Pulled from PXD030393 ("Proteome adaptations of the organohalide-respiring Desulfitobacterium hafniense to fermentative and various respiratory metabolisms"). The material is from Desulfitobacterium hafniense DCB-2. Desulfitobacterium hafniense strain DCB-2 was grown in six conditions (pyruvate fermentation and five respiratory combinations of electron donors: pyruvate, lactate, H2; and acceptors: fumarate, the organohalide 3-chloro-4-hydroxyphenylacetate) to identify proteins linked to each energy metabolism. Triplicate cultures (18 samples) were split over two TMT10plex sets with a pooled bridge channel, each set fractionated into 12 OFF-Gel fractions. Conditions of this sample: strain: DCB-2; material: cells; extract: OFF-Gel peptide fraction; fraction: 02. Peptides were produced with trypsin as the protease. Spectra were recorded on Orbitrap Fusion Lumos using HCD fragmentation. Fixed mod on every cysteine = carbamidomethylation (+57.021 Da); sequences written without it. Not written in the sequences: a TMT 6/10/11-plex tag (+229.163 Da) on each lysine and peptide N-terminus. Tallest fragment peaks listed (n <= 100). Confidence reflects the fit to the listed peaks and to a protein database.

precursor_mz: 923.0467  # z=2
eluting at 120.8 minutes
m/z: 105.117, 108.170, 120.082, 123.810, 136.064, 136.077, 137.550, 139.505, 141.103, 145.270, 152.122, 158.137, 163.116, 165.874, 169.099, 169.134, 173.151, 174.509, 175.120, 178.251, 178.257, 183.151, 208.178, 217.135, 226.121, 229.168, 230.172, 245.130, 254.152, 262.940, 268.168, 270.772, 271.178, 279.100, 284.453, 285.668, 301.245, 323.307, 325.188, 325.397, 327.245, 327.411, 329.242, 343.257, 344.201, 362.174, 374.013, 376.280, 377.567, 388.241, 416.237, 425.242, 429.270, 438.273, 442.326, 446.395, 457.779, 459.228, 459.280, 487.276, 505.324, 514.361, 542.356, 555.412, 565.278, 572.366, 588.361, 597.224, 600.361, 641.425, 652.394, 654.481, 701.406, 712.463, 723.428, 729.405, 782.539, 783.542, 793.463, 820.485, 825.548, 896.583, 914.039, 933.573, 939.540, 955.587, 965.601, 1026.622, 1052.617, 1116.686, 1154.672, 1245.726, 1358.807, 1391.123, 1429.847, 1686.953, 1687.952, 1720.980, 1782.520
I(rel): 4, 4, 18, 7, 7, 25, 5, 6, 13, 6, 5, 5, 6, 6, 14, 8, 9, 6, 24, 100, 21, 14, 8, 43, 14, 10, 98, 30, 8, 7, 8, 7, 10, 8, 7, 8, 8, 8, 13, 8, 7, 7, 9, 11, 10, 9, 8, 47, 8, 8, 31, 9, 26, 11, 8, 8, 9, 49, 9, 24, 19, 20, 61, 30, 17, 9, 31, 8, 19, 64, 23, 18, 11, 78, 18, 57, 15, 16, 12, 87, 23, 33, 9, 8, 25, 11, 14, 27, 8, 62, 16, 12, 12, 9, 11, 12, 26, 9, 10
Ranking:
- GEALEPLIGYATLLR - 99%
Calculated monoisotopic mass: 1844.0610 Da
Explained intensity: 26%
Bond coverage: 7 of 14
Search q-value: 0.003
Protein match: Peptidoglycan glycosyltransferase (Dhaf_3845, B8FS73)
Protein positions: 80-94
Organism: Desulfitobacterium hafniense
Precursor neutral mass: 1844.079 Da
Order not fixed by the main ion series: G1-E2, P6-L7, G9-L14
Peak labels: intact tag (230.172), y10 (1116.686), b5 (729.405), b2 (416.237), immonium Y (136.077), b7 (939.540), b3 (487.276), y1 (175.120), b4 (600.361), y11 (1245.726), y7 (793.463), y12 (1358.807), y13 (1429.847), a5 (701.406), y2-NH3 (271.178), a4 (572.366), p-H2O^2+ (914.039), a3 (459.280), b8 (1052.617), a2 (388.241)